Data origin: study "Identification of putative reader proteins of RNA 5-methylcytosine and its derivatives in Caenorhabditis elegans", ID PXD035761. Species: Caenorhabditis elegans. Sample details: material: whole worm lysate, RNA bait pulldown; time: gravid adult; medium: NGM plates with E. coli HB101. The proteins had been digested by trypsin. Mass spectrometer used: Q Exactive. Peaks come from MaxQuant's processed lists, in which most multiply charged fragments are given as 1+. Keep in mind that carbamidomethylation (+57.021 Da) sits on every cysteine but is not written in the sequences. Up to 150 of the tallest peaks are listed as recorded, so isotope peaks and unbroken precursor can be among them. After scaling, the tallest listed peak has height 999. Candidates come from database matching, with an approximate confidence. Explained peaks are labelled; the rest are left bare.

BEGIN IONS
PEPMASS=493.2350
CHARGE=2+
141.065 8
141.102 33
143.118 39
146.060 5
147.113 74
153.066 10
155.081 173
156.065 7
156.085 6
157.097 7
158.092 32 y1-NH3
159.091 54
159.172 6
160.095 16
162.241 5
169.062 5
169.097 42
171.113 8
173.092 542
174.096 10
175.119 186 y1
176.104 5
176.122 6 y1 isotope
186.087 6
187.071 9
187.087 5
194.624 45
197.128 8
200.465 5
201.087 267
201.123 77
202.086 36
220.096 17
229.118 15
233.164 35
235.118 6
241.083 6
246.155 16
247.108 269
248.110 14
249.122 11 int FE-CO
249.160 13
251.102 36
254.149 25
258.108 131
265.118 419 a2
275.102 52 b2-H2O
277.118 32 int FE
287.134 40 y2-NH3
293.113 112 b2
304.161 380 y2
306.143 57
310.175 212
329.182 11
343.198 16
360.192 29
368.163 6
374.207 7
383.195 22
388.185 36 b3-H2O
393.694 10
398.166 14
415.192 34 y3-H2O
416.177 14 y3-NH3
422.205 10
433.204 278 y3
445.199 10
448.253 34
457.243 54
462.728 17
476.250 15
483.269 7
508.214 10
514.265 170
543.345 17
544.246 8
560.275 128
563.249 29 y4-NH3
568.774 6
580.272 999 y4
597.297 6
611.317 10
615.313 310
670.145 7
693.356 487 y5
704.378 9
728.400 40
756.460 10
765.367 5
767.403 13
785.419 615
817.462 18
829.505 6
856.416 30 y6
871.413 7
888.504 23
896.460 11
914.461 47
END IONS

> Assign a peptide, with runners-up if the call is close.
1) EYIFEER (confident, 99%)

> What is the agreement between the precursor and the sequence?
The theoretical m/z is 493.2349, which gives an error of +0.2 ppm.

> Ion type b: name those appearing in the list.
b2.